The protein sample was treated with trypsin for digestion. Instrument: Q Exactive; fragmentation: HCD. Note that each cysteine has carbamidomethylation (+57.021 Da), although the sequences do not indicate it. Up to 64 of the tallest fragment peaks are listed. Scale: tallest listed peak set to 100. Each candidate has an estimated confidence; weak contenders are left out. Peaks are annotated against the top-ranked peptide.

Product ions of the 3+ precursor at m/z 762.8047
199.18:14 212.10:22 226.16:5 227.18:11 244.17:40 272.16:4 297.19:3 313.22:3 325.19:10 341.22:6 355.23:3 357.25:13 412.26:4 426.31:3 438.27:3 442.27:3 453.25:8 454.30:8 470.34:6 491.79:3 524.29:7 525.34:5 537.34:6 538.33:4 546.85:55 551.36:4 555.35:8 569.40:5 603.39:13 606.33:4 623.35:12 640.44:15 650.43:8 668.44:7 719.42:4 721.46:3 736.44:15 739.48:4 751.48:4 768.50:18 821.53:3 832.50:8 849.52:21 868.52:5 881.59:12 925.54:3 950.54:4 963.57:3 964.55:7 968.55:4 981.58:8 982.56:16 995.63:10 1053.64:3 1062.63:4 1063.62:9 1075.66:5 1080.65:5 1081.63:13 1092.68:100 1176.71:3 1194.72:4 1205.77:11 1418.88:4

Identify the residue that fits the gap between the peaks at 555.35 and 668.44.
The two peaks differ by 113.09; this matches leucine or isoleucine (L/I), residue mass 113.08.

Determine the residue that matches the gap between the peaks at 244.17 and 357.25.
The residue matching the gap of 113.08 is leucine or isoleucine (L/I), residue mass 113.08.

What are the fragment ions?
  1092.68 y(10)
  546.85 y(10)++
  244.17 y(2)
  212.10 internal PN
  768.50 y(7)
  982.56 b(11)
  640.44 y(6)
  199.18 a(2)
  603.39 y(11)++
  357.25 y(3)
  1081.63 b(12)
  881.59 y(8)
  623.35 internal PNIQAV
  227.18 b(2)
  1205.77 y(11)
  995.63 y(9)
  325.19 internal LPN
  1063.62 b(12)-H2O
  453.25 internal PNIQ
  555.35 b(6)
  650.43 b(7)-H2O
  454.30 b(5)
  524.29 internal PNIQA
  964.55 b(11)-H2O
  668.44 b(7)
  341.22 internal LAGV
  537.34 b(6)-H2O
  470.34 y(4)
  226.16 y(2)-H2O
  569.40 y(5)
  868.52 b(9)
  1075.66 y(10)-NH3
  1194.72 b(13)
  412.26 internal IQAV
  739.48 b(8)
  538.33 y(10)-NH3++
  1418.88 y(14)
  751.48 y(7)-NH3
  426.31 a(5)
  438.27 internal LPNI
  1176.71 b(13)-H2O
  1053.64 a(12)
  925.54 b(10)
  355.23 b(4)
  721.46 b(8)-H2O

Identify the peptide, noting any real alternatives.
LLAGVTIAQ(deam)GGVLPNIQAVLLPK
Probability: 0.98
Other contenders: none

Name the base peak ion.
Peak m/z 1092.68 -> y(10): the last 10 residues (PNIQAVLLPK), charge 1+.